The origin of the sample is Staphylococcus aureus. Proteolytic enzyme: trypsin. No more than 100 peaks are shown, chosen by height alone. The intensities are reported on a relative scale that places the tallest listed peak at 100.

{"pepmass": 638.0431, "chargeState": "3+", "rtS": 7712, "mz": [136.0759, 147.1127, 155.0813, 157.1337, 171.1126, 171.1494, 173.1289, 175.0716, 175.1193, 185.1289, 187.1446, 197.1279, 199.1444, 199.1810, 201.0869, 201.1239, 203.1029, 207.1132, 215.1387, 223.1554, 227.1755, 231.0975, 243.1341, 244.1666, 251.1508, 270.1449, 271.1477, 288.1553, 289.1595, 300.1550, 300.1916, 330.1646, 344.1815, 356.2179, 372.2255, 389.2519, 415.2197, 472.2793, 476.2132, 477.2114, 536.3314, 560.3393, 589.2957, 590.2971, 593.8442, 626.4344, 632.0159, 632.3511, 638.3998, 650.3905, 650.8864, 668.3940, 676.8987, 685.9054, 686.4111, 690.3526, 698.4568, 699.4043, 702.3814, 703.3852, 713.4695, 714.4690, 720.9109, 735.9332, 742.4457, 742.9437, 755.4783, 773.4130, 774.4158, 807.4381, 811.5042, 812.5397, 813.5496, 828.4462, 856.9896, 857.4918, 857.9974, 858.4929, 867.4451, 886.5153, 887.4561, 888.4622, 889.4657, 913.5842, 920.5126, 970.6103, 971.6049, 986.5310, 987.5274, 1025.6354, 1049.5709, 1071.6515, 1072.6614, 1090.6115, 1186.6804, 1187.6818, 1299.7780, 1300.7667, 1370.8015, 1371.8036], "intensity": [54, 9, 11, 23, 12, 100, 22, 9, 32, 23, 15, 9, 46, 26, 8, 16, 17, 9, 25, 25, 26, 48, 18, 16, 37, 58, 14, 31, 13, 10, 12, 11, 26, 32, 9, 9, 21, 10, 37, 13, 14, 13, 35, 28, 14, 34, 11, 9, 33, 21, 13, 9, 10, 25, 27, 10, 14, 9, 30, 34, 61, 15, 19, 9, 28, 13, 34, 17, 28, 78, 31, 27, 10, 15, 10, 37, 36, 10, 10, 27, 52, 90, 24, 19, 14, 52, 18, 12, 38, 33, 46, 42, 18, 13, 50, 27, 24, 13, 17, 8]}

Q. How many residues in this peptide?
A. 18 amino acid residues.

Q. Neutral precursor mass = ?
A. The neutral mass is 1911.107 Da, from (m/z − 1.00728) × 3.

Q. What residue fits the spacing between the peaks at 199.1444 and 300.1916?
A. Difference 101.0472, in line with threonine (T) (residue mass 101.0477).

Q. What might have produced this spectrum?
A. VVTELALDTGTVSPLLKR
Certainty: 0.99

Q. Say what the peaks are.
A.
171.1494,a2+
175.1193,y1+
199.1444,b2+
270.1449,int(TVS-H2O)
271.1477,int(TVS-H2O) isotope
288.1553,int(TVS)
289.1595,int(TVS) isotope
300.1550,int(ALD)
300.1916,b3+
330.1646,int(VTE)
344.1815,int(TEL)
415.2197,int(TELA)
536.3314,y10++
593.8442,y11++
626.4344,y5+
650.3905,y12++
650.8864,y12++ isotope
676.8987,y13-H2O++
685.9054,y13++
686.4111,y13++ isotope
713.4695,y6+
714.4690,y6+ isotope
742.4457,y14++
742.9437,y14++ isotope
812.5397,y7+
813.5496,y7+ isotope
857.4918,y16++
857.9974,y16++ isotope
858.4929,y16++ 2nd isotope
913.5842,y8+
970.6103,y9+
1071.6515,y10+
1072.6614,y10+ isotope
1186.6804,y11+
1187.6818,y11+ isotope
1299.7780,y12+
1370.8015,y13+
1371.8036,y13+ isotope

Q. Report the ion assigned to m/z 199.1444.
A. At m/z 199.1444: b2+, corresponding to the first 2 residues (VV), charge 1+.